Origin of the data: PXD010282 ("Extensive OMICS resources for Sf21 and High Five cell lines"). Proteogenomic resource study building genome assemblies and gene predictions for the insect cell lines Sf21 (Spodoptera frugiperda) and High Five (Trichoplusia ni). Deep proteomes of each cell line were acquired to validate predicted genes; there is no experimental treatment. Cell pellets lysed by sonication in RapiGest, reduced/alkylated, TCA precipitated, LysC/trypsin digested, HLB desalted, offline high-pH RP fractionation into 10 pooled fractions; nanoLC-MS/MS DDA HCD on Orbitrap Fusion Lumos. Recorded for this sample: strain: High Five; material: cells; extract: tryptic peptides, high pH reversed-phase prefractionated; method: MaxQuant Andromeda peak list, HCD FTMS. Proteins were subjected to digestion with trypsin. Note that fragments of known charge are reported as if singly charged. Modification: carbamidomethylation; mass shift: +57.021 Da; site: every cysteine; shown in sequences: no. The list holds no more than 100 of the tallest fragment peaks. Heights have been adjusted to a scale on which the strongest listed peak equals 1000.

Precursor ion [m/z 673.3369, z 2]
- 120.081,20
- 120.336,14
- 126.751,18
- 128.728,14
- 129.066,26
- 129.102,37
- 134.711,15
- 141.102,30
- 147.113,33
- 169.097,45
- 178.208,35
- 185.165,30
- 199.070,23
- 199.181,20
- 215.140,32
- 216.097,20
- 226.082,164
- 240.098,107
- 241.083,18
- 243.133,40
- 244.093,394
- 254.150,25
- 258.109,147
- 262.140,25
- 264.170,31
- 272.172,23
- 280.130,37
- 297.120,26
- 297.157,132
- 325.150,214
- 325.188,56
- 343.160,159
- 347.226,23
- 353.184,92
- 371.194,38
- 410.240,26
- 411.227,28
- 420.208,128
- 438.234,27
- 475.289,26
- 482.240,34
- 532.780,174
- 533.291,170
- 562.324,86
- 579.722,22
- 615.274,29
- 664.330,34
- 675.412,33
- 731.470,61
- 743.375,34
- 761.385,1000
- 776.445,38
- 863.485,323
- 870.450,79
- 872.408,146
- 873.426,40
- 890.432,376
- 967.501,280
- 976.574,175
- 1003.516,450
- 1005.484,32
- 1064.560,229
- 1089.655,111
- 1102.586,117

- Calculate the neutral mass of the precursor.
  Subtract 1.00728 from the m/z and multiply the result by 2: 1344.659 Da.

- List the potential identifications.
  ENVLEPMLGTDK [almost certain]

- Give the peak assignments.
  - y1, 147.113
- y2, 262.140
- y4, 420.208
- y5, 533.291
- y6, 664.330
- y7, 761.385
- y8, 890.432
- y9, 1003.516
- y10, 1102.586
- b2, 244.093
- b3, 343.160
- y1-H2O, 129.102
- y7-H2O, 743.375
- y8-H2O, 872.408
- b2-H2O, 226.082
- b3-H2O, 325.150
- b4-H2O, 438.234
- a2, 216.097
- int. LE-CO, 215.140
- int. LE, 243.133

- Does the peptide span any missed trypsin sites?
  None were missed.